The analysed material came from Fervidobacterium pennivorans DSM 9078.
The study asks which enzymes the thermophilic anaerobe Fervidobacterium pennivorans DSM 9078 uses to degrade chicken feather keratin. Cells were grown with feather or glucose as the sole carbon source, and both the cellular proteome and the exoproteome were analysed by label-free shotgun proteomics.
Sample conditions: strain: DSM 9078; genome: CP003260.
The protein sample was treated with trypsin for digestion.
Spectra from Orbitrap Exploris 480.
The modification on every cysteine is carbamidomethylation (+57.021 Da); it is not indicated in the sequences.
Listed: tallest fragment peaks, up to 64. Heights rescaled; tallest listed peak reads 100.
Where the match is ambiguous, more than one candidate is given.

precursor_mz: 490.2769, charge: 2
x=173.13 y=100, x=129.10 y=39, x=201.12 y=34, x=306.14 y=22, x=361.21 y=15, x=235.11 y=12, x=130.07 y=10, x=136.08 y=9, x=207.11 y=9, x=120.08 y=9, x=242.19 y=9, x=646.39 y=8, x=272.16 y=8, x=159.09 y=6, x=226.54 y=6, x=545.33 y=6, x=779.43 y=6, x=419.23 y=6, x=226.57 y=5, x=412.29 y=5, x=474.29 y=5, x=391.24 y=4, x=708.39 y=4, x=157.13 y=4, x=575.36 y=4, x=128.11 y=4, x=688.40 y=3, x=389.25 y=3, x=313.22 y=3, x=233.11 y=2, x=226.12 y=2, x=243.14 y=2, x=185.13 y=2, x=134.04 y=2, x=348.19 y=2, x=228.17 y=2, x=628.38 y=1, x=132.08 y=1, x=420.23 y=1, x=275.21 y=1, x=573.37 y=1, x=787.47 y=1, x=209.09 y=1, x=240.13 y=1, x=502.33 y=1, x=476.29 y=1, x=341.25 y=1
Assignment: SIAYAIKVD - 99%
PTMs: none
Calculated monoisotopic mass: 978.5386 Da
Explained intensity: 69%
Protein's organism: Fervidobacterium pennivorans
Observed mass: 978.539 Da
Termini: one end was not made by the enzyme
Peaks accounted for: a2 (173.13); b2 (201.12); internal AYA (306.14); y3 (361.21); internal AY (235.11); immonium Y (136.08); internal AY-CO (207.11); internal IK (242.19); b3 (272.16); y5 (545.33); y7 (779.43); internal IAYA (419.23); internal AIKV (412.29); y4 (474.29); y6 (708.39); internal IA-CO (157.13); internal AIK (313.22); y2 (233.11); internal IA (185.13); y1 (134.04); internal IAY (348.19); internal KV (228.17); internal YAIK (476.29)